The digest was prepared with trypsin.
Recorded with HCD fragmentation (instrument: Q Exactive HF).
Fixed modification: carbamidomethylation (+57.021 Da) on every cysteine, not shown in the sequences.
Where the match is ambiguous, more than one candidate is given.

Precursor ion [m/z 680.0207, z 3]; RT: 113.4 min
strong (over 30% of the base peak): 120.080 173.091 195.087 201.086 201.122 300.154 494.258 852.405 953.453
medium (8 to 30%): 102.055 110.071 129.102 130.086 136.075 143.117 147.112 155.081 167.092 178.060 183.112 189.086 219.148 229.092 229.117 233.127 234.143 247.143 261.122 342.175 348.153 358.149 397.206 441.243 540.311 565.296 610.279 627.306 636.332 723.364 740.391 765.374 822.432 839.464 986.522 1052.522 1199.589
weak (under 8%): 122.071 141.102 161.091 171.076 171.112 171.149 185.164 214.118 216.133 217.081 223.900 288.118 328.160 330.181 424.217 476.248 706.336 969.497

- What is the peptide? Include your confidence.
  AEVVNNLVFVTSEAAPYSK
Confidence in the match: 99%

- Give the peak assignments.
    494.258 y4
  201.122 internal-VT
  120.080 Imm-F
  201.086 b2
  953.453 y9
  173.091 a2
  300.154 b3
  852.405 y8
  636.332 y6
  229.117 internal-EV
  234.143 y2
  565.296 y5
  219.148 internal-VF-CO
  1199.589 y11
  740.391 b7
  129.102 y1-H2O
  136.075 Imm-Y
  765.374 y7
  147.112 y1
  441.243 internal-VNNL
  342.175 internal-NNL
  627.306 b6
  348.153 internal-PYS
  1052.522 y10
  723.364 b7-NH3
  102.055 Imm-E
  130.086 y1-NH3
  233.127 internal-PY-CO
  229.092 internal-NN
  822.432 b8-NH3
  189.086 internal-TS
  183.112 internal-VT-H2O
  839.464 b8
  986.522 b9
  247.143 internal-VF
  610.279 b6-NH3
  397.206 y3
  261.122 internal-PY
  217.081 internal-SE
  476.248 y4-H2O
  171.076 internal-TS-H2O
  328.160 internal-VNN
  216.133 y2-H2O
  161.091 internal-TS-CO
  214.118 internal-VN
  969.497 b9-NH3
  288.118 internal-SEA